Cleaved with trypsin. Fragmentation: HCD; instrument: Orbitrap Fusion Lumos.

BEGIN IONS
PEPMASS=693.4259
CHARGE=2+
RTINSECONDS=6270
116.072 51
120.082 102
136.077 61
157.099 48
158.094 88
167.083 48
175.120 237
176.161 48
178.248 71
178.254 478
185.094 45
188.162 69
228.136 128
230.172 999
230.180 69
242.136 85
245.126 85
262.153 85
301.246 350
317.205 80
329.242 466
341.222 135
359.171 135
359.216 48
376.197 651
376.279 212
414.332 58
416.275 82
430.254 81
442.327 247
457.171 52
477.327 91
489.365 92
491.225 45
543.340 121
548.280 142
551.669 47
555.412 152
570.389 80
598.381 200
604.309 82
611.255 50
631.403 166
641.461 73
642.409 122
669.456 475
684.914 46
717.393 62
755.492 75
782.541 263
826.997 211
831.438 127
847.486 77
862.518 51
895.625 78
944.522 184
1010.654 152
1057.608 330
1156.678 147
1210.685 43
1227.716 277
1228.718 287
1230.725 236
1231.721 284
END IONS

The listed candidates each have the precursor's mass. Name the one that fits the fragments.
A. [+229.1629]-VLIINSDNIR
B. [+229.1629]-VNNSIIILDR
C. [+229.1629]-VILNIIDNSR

C ([+229.1629]-VILNIIDNSR). The b and y ions that match come to 9 for A, 3 for B and 16 for C.

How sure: 99%
Ions assigned: 158.094: y1-NH3, 175.120: y1, 228.136: internal LN, 230.172: cleaved tag, 245.126: y2-NH3, 262.153: y2, 301.246: a1, 329.242: b1, 341.222: internal ILN, 359.171: y3-NH3, 376.197: y3, 414.332: a2, 442.327: b2, 491.225: y4, 555.412: b3, 604.309: y5, 641.461: a4, 669.456: b4, 684.914: p-NH3 2+, 717.393: y6, 782.541: b5, 831.438: y7, 895.625: b6, 944.522: y8, 1010.654: b7, 1057.608: y9